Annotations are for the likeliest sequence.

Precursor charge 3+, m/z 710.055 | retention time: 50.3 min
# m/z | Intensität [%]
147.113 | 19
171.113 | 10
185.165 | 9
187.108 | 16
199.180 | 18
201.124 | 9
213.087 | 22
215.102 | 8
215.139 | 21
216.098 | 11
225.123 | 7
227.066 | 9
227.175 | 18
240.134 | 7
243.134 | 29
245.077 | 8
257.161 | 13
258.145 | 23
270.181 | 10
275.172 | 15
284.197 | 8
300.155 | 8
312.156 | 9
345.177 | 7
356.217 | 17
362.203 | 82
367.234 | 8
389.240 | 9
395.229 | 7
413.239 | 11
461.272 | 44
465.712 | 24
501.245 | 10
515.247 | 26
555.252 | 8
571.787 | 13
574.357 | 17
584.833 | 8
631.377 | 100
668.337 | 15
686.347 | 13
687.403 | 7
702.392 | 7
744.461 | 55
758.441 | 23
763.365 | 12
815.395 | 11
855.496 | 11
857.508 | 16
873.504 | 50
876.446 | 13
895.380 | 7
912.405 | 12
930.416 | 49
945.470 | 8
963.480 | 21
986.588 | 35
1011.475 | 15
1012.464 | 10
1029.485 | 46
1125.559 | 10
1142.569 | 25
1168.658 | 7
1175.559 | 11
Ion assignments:
147.113: y1 +K
275.172: y2 +Q
362.203: y3 +S
461.272: y4 +V
574.357: y5 +L
631.377: y6 +G
744.461: y7 +L
873.504: y8 +E
986.588: y9 +L
686.347: b6
815.395: b7 +E
930.416: b8 +D
465.712: b8^2
1029.485: b9 +V
515.247: b9^2
1142.569: b10 +L
571.787: b10^2
257.161: y2-18
258.145: y2-17
345.177: y3-17
855.496: y8-18
555.252: b5-18
668.337: b6-18
912.405: b8-18
1011.475: b9-18
1012.464: b9-17
171.113: internal-LG
187.108: internal-VS
199.180: internal-LL-28
215.102: internal-DV
215.139: internal-IE-28
216.098: internal-SQ
225.123: internal-IE-18
227.066: internal-ED-18
227.175: internal-LL
243.134: internal-IE
245.077: internal-ED
270.181: internal-GLV
284.197: internal-LGL
300.155: internal-ELG
356.217: internal-LLE
413.239: internal-LELG
Top hit: ESNKNIEDVLLELGLVSQK
Confidence: 0.99
Elemental formula: C92H158N24O33; Bond coverage: 13 of 18; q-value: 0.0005; Protein: Type II secretion system protein E (Cthe_1107, A3DEG0); Protein positions: 33-51; Measured neutral mass: 2127.143 Da; Order not shown by the fragments: E1-I6

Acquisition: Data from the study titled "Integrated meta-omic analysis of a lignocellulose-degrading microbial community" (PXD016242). Sample details: organism: SEM1b microbial consortium (Ruminiclostridium thermocellum, Coprothermobacter proteolyticus, Methanothermobacter thermautotrophicus and others); material: cells from culture; medium: spruce cellulose medium; time: 13 h. The protease here was trypsin. The fragmentation method was HCD, and the measurements were made on Q Exactive.